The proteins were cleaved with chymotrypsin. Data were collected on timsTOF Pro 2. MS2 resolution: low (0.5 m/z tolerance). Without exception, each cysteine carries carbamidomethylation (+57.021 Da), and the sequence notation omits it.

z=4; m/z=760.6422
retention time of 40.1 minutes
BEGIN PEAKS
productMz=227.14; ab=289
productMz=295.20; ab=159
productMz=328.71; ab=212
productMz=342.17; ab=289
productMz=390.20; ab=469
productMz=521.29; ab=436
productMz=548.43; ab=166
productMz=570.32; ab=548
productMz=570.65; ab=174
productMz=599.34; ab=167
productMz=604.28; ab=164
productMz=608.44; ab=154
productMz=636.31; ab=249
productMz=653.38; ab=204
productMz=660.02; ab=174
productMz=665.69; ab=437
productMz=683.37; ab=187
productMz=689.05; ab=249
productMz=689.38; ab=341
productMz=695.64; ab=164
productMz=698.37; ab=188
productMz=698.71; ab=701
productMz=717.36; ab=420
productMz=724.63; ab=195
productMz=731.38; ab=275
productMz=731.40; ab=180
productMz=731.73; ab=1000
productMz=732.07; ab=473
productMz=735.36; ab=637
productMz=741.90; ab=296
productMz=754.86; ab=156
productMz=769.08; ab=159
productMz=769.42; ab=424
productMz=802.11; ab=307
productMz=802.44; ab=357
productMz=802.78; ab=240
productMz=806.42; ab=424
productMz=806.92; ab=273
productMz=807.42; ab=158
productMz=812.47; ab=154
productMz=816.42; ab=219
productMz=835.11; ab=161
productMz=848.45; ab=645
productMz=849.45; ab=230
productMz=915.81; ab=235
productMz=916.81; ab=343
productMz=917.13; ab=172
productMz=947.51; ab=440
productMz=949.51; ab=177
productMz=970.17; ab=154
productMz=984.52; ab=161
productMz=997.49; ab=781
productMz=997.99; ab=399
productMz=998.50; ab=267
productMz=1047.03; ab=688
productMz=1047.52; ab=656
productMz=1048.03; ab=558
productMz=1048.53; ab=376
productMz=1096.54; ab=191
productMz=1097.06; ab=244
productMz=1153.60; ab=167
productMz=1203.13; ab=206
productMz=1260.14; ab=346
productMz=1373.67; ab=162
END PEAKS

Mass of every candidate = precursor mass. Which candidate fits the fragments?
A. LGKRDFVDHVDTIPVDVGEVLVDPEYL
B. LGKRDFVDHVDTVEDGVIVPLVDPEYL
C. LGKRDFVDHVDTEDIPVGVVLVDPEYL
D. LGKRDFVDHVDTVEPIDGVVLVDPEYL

D - LGKRDFVDHVDTVEPIDGVVLVDPEYL. The matched b and y ions number 22 for A, 25 for B, 24 for C and 27 for D.

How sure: 0.99
Peak annotations: 295.20: y2, 521.29: y4, 570.32: b5, 636.31: y5, 665.69: b18^3, 698.71: b19^3, 717.36: b6, 731.73: b20^3, 735.36: y6, 741.90: b13^2, 769.42: b21^3, 802.44: b22^3, 806.42: b14^2, 816.42: b7, 848.45: y7, 849.45: y7 iso1, 947.51: y8, 997.49: b18^2, 1047.03: b19^2, 1097.06: b20^2, 1203.13: b22^2, 1260.14: b23^2, 1373.67: b25^2